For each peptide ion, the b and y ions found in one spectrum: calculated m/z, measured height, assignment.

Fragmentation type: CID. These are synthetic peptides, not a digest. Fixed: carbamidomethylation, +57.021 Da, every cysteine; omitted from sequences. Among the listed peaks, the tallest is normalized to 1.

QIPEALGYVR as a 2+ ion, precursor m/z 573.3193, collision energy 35
[
175.119 [0.035] <y1>
242.150 [0.206] <b2>
274.187 [0.031] <y2>
304.182 [0.001] <y5++>
339.203 [0.005] <b3>
437.251 [0.020] <y3>
452.748 [0.792] <y8++>
468.245 [0.010] <b4>
494.272 [0.296] <y4>
509.290 [0.019] <y9++>
539.282 [0.006] <b5>
607.356 [0.092] <y5>
652.366 [0.025] <b6>
678.393 [0.046] <y6>
709.388 [0.001] <b7>
807.436 [0.012] <y7>
872.451 [0.013] <b8>
904.489 [1.000] <y8>
971.520 [0.016] <b9>
1017.573 [0.004] <y9>
]

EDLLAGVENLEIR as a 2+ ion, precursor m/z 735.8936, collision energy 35
[
245.077 [0.030] <b2>
288.203 [0.075] <y2>
358.161 [0.107] <b3>
387.211 [0.001] <y6++>
417.246 [0.120] <y3>
465.256 [0.001] <y8++>
471.245 [0.077] <b4>
500.775 [0.013] <y9++>
530.330 [0.059] <y4>
542.282 [0.213] <b5>
557.317 [0.046] <y10++>
599.304 [0.048] <b6>
613.859 [0.062] <y11++>
644.373 [0.157] <y5>
671.372 [0.010] <y12++>
698.372 [0.232] <b7>
773.415 [0.589] <y6>
827.415 [0.069] <b8>
872.484 [0.137] <y7>
929.505 [1.000] <y8>
941.457 [0.024] <b9>
1000.542 [0.627] <y9>
1054.542 [0.095] <b10>
1113.626 [0.110] <y10>
1183.584 [0.071] <b11>
1226.710 [0.007] <y11>
1296.668 [0.061] <b12>
]

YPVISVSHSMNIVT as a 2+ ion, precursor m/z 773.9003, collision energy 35
[
219.134 [0.004] <y2>
261.123 [0.006] <b2>
332.218 [0.006] <y3>
360.192 [0.018] <b3>
401.200 [0.001] <y7++>
442.237 [0.001] <b8++>
446.261 [0.012] <y4>
473.276 [0.022] <b4>
485.753 [0.004] <b9++>
494.250 [0.001] <y9++>
560.308 [0.015] <b5>
577.301 [0.006] <y5>
594.308 [0.013] <y11++>
608.295 [0.325] <b11++>
659.376 [0.018] <b6>
664.837 [1.000] <b12++>
692.369 [0.026] <y13++>
714.371 [0.773] <b13++>
746.408 [0.027] <b7>
801.392 [0.010] <y7>
883.467 [0.022] <b8>
888.424 [0.031] <y8>
970.499 [0.012] <b9>
987.493 [0.012] <y9>
1074.525 [0.046] <y10>
1101.540 [0.046] <b10>
1187.609 [0.022] <y11>
1215.583 [0.069] <b11>
1286.677 [0.007] <y12>
1328.667 [0.164] <b12>
1427.735 [0.004] <b13>
]

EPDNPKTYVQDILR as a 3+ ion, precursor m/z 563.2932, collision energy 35
[
175.119 [0.053] <y1>
201.147 [0.004] <y3++>
227.103 [0.012] <b2>
288.203 [0.143] <y2>
322.690 [0.276] <y5++>
341.164 [0.001] <b6++>
342.130 [0.001] <b3>
372.224 [0.197] <y6++>
391.688 [0.011] <b7++>
401.287 [0.197] <y3>
453.756 [0.072] <y7++>
456.173 [0.024] <b4>
504.280 [0.080] <y8++>
516.314 [0.739] <y4>
522.753 [0.038] <b9++>
553.225 [0.013] <b5>
568.327 [0.010] <y9++>
586.783 [0.007] <b10++>
616.854 [0.656] <y10++>
644.296 [1.000] <b11++>
644.373 [1.000] <y5>
673.875 [0.028] <y11++>
681.320 [0.001] <b6>
700.838 [0.004] <b12++>
731.388 [0.043] <y12++>
743.441 [0.147] <y6>
779.915 [0.006] <y13++>
782.368 [0.001] <b7>
906.504 [0.023] <y7>
945.431 [0.003] <b8>
1007.552 [0.014] <y8>
1044.500 [0.002] <b9>
]